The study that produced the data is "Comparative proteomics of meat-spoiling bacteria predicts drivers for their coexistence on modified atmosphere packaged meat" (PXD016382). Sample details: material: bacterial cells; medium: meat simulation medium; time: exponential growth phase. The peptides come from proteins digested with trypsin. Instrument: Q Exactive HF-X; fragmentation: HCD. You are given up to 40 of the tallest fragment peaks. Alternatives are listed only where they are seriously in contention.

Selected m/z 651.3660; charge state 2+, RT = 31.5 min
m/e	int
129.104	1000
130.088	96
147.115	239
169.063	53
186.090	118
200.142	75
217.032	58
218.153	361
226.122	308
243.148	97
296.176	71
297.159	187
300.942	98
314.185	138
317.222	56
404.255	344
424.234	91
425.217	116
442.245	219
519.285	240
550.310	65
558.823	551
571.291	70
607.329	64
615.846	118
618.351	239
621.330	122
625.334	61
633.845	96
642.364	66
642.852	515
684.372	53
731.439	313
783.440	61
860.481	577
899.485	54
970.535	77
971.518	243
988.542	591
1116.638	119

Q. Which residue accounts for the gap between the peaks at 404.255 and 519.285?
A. Taking the difference yields 115.030, in agreement with aspartate (D), residue mass 115.027.

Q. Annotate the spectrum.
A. 147.115 [y1 +K]; 218.153 [y2 +A]; 317.222 [y3 +V]; 404.255 [y4 +S]; 519.285 [y5 +D]; 618.351 [y6 +V]; 731.439 [y7 +L]; 860.481 [y8 +E]; 988.542 [y9 +Q]; 1116.638 [y10 +K]; 558.823 [y10^2+]; 615.846 [y11^2+ +N]; 186.090 [b2 +AN]; 314.185 [b3 +K]; 442.245 [b4 +Q]; 571.291 [b5 +E]; 684.372 [b6 +L]; 783.440 [b7 +V]; 129.104 [y1-18]; 130.088 [y1-17]; 200.142 [y2-18]; 970.535 [y9-18]; 971.518 [y9-17]; 550.310 [y10-17^2+]; 607.329 [y11-17^2+]; 169.063 [b2-17]; 296.176 [b3-18]; 297.159 [b3-17]; 424.234 [b4-18]; 425.217 [b4-17]; 642.364 [prec-18^2+]; 642.852 [prec-17^2+]; 243.148 [int. NK]

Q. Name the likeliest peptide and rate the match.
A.
#1 ANKQELVDSVAK, probability 99%

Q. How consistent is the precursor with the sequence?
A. Referenced to the computed m/z of 651.3566, the error is +14.4 ppm.

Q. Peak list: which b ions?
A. b2, b3, b4, b5, b6 and b7.

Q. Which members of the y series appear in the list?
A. y1, y2, y3, y4, y5, y6, y7, y8, y9, y10 and y11.

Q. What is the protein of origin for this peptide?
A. DNA-binding protein HU (KII88_07705, A0AB35G0M5, Leuconostoc gelidum), residues 2 to 13.